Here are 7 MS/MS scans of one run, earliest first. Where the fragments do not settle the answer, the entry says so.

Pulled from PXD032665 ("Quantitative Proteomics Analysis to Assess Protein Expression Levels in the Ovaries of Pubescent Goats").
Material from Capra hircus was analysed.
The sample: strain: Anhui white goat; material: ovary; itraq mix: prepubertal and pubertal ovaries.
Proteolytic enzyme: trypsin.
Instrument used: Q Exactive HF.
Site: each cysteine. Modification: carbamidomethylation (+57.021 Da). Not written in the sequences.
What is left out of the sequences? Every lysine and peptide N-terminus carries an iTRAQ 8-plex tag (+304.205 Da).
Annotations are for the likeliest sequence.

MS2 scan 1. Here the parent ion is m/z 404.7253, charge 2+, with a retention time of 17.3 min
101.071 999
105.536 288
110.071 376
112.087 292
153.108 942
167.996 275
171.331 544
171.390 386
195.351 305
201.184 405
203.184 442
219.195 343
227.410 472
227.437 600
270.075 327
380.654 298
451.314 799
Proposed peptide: unknown

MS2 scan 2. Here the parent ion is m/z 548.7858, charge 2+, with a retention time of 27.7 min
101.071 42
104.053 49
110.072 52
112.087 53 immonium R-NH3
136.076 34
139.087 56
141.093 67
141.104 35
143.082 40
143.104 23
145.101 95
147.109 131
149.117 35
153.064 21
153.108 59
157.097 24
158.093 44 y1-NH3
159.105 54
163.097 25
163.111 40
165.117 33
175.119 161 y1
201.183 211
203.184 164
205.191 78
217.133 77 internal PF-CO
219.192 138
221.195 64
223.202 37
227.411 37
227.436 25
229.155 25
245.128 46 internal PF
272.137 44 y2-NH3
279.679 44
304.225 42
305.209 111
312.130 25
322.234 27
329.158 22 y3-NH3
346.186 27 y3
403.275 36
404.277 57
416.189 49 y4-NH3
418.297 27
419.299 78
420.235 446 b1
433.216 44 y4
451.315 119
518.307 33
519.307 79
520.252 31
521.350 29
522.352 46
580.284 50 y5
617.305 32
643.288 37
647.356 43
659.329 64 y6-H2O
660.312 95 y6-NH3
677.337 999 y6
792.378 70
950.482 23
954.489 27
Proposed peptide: DPFSGNR, 90%
Molecular formula: C40[13C]7H73N14[15N]O15

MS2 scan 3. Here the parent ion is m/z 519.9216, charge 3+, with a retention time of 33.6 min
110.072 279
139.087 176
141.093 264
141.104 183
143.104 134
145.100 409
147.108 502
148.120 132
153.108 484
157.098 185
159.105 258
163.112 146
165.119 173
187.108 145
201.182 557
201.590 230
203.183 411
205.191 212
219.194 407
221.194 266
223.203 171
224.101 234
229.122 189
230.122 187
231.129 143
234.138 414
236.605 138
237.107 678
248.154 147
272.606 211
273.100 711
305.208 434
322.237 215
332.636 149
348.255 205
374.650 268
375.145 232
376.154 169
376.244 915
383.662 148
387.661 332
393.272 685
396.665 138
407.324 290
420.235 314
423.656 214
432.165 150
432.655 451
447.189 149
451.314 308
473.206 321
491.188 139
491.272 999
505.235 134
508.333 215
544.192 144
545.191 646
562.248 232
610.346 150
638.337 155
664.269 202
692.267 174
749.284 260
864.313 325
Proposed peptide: none found

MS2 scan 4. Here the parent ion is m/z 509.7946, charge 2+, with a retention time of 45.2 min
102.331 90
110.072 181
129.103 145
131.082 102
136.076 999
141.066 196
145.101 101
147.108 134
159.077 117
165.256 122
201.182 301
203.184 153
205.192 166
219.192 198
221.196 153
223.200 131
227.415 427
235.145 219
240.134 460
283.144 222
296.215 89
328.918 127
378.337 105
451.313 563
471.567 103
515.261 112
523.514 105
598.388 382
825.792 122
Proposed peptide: unknown

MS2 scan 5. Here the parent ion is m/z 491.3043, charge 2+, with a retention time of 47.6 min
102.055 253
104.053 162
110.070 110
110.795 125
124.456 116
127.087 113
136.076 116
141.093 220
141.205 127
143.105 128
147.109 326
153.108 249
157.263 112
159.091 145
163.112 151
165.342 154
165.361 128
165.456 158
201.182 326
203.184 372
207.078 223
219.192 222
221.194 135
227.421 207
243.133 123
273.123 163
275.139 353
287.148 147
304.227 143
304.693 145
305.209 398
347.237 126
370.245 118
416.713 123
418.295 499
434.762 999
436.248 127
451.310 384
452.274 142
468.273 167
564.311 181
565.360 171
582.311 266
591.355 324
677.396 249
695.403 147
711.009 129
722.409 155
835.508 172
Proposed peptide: unassigned

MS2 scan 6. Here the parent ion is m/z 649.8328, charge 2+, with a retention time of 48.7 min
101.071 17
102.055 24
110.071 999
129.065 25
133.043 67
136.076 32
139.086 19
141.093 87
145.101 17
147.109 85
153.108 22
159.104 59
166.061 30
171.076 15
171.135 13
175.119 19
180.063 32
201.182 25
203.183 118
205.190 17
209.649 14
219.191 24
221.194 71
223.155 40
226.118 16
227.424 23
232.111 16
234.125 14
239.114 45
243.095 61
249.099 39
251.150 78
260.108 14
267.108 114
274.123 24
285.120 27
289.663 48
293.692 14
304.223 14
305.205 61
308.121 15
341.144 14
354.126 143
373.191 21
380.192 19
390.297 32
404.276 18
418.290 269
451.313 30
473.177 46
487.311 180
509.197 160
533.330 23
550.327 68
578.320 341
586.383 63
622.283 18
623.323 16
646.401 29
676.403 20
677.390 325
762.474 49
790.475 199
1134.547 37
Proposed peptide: no confident match

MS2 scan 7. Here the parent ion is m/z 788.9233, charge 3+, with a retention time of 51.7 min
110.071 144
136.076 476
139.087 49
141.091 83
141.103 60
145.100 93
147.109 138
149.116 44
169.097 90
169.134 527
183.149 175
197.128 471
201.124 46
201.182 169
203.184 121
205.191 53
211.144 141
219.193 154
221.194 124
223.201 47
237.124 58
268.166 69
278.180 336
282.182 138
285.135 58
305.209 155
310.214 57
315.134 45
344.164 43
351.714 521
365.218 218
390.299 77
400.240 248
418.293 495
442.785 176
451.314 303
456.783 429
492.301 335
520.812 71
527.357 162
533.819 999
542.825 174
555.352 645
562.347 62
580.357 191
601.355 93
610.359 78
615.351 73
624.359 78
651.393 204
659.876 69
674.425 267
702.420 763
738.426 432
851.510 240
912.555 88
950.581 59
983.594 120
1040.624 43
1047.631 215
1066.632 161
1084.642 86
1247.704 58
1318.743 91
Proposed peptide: unassigned
Some peaks fit a peptide that may have been co-isolated: IHFPLATYAPVISAEK, 3+, precursor 789.13. Ions: b2 = 555.352, y2 = 580.357, b3 = 702.420, y4 = 738.426, y5 = 851.510, b5 = 912.555, y6 = 950.581, b6 = 983.594, y7 = 1047.631, b7 = 1084.642, b8 = 1247.704, b9 = 1318.743